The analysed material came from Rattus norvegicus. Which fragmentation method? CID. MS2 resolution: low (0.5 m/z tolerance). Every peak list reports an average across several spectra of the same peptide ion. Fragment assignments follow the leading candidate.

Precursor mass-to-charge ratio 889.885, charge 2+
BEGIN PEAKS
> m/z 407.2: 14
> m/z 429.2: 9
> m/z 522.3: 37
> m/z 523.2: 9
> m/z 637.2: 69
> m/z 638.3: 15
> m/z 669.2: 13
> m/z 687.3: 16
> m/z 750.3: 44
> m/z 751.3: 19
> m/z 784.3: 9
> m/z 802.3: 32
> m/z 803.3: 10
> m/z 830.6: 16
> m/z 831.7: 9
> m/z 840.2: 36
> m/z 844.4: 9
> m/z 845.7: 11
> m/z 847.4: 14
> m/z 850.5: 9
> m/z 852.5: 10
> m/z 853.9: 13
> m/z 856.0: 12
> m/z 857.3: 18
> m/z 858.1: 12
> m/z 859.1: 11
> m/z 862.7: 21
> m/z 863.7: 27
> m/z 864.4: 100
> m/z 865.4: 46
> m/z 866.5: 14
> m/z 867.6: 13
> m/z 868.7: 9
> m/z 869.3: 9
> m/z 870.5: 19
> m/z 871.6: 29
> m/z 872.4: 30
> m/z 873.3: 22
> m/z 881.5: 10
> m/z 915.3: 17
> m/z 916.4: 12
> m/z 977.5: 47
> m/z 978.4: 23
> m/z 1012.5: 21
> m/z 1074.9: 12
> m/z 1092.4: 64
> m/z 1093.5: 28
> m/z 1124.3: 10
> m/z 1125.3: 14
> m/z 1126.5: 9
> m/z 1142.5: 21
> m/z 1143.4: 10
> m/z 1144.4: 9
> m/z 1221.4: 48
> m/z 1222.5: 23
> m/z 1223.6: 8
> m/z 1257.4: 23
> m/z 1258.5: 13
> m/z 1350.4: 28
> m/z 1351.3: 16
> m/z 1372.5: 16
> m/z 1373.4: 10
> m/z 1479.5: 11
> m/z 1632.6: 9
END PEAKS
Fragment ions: 407.2 = y3, 429.2 = b4, 522.3 = y4, 523.2 = y4 iso1, 637.2 = y5, 638.3 = y5 iso1, 669.2 = b6-H2O, 687.3 = b6, 750.3 = y6, 751.3 = y6 iso1, 784.3 = b7-H2O, 802.3 = b7, 803.3 = b7 iso1, 847.4 = y7-NH3, 864.4 = y7, 865.4 = y7 iso1, 915.3 = b8, 916.4 = b8 iso1, 977.5 = y8, 978.4 = y8 iso1, 1012.5 = b9-NH3, 1092.4 = y9, 1093.5 = y9 iso1, 1142.5 = b10, 1143.4 = b10 iso1, 1221.4 = y10, 1222.5 = y10 iso1, 1257.4 = b11, 1258.5 = b11 iso1, 1350.4 = y11, 1351.3 = y11 iso1, 1372.5 = b12, 1373.4 = b12 iso1, 1479.5 = y12, 1632.6 = b14
Rank 1: LGEEEEDLNLDDMEK
Chance of being right: 0.99
Also possible: none found
Mods: none
Chemical formula: C72H115N17O33S
Cleavages seen: 11 of 14
Order taken from the database: L1-E3, M13-E14